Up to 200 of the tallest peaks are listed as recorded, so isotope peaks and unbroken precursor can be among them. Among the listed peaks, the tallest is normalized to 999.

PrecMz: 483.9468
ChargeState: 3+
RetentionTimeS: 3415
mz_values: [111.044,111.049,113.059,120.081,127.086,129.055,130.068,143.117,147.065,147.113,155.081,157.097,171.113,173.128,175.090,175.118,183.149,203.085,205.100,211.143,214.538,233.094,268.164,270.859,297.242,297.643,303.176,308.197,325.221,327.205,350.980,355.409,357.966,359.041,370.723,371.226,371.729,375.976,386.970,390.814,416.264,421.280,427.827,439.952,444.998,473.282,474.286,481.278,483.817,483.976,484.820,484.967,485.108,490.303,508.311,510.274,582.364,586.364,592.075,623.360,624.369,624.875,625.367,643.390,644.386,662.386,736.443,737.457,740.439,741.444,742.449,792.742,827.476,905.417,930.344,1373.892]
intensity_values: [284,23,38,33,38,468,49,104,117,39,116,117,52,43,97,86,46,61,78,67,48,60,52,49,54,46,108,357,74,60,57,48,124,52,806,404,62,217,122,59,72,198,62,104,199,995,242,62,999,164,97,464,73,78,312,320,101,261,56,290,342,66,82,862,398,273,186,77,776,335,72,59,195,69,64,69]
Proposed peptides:
1. MAPPLLSPGLGLQR, 99%
Mods: none | Calculated mass: 1448.8174 Da | Backbone bonds with an ion: 10 of 13 | Protein match: PR domain zinc finger protein 14 (PRDM14, Q9GZV8) | Taxon: Homo sapiens | Residues the ladder does not order: M1-A2, P3-L5
Assignments:
m/z 175.12: y1
m/z 303.18: y2
m/z 416.26: y3
m/z 473.28: y4
m/z 586.36: y5
m/z 643.39: y6
m/z 740.44: y7
m/z 370.72: y7^2+
m/z 827.48: y8
m/z 624.37: y12^2+
m/z 203.09: b2
m/z 510.27: b5
m/z 623.36: b6
m/z 175.09: a2
m/z 127.09: internal PG-CO
m/z 143.12: internal GL-CO
m/z 155.08: internal PG
m/z 171.11: internal GL
m/z 183.15: internal PL-CO
m/z 211.14: internal PL
m/z 268.16: internal PGL
m/z 308.20: internal PPL
m/z 421.28: internal PPLL
m/z 508.31: internal PPLLS
m/z 371.23: y7^2+ iso1
m/z 371.73: y7^2+ iso2
m/z 474.29: y4 iso1
m/z 624.88: y12^2+ iso1
m/z 741.44: y7 iso1
m/z 742.45: y7 iso2

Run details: The analysed material came from Homo sapiens. Protein cleavage by trypsin. Tandem mass spectra were obtained by HCD.